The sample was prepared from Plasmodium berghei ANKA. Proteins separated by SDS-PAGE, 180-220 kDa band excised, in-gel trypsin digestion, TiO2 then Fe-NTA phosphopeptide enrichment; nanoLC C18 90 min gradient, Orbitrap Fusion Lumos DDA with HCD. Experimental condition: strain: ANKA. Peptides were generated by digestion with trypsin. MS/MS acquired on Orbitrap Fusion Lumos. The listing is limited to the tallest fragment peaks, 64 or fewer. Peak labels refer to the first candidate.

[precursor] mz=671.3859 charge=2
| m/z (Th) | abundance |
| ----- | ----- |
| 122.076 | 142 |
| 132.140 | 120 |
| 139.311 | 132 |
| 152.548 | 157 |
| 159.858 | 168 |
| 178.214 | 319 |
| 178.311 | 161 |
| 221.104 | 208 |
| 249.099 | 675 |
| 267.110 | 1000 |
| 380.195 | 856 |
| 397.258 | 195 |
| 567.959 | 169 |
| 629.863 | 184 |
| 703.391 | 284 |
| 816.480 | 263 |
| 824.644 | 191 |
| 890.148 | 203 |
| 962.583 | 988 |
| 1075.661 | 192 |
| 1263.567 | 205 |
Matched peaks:
* 397.258 = y3
* 962.583 = y8
* 1075.661 = y9
* 267.110 = b2
* 380.195 = b3
* 249.099 = b2-H2O
* 703.391 = internal PQNIIH
Best candidate: EHLPQNIIHIK
Posterior probability: 90%
Modifications: none; Molecular formula: C61H100N18O16; Calculated mass: 1340.7565 Da; Intensity explained: 62%; Cleavages seen: 3 of 10; Source protein: carbamoyl-phosphate synthase (ammonia) (PBANKA_1406700, A0A509ARA6); Species: Plasmodium berghei; Precursor neutral mass: 1340.757 Da; Order not fixed by the main ion series: E1-H2, P4-I8, H9-K11